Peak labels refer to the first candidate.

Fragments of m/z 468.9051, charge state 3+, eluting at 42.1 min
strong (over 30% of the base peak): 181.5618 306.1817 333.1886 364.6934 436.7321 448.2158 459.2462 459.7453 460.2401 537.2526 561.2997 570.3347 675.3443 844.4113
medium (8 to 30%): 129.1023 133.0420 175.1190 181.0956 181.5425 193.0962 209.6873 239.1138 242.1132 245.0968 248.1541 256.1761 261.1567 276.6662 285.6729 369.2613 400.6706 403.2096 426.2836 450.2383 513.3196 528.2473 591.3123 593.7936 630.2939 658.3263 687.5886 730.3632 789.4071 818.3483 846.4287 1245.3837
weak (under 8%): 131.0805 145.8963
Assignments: 175.1190 [y1], 333.1886 [y3], 448.2158 [y4], 561.2997 [y5], 675.3443 [y6], 256.1761 [b2], 369.2613 [b3], 426.2836 [b4], 513.3196 [b5], 570.3347 [b6], 285.6729 [b6++], 730.3632 [b7], 844.4113 [b8], 818.3483 [y7-NH3], 248.1541 [b5-H2O++], 276.6662 [b6-H2O++], 528.2473 [b10-NH3++], 133.0420 [imm. C(cam)]
First choice: RVIGSGC(cam)NLDSAR
Match probability: 99%
Not ruled out: nothing close
Modified residues: carbamidomethylation on C7
Precursor mass error: -0.3 ppm
Explained intensity: 37%
Precursor neutral mass: 1403.693 Da
Termini: one end was not made by the enzyme
Order not fixed by the main ion series: R1-V2, S11-A12

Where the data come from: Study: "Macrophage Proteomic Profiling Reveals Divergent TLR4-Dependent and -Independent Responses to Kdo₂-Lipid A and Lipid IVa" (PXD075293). The sample comes from Mus musculus. Immortalized mouse bone-marrow-derived macrophages were stimulated with hexa-acylated Kdo2-lipid A or tetra-acylated lipid IVa extracellularly, by transfection, or by Pam3CSK4 priming followed by transfection (non-canonical inflammasome stimulation), and profiled by label-free proteomics. These runs are a pilot comparing acyloxyacyl hydrolase (AOAH) knockout and wild-type macrophages under double stimulation with Kdo2-lipid A. Recorded for this sample: strain: immortalized bone-marrow-derived macrophages (iBMDM); material: cells; genotype: AOAH knockout; treatment: Pam3CSK4 priming then transfected Kdo2-lipid A (double stimulation); time: 6 h priming then 24 h transfection. Protease used: trypsin. Fragmentation was carried out by HCD, with LTQ Orbitrap Elite as the instrument.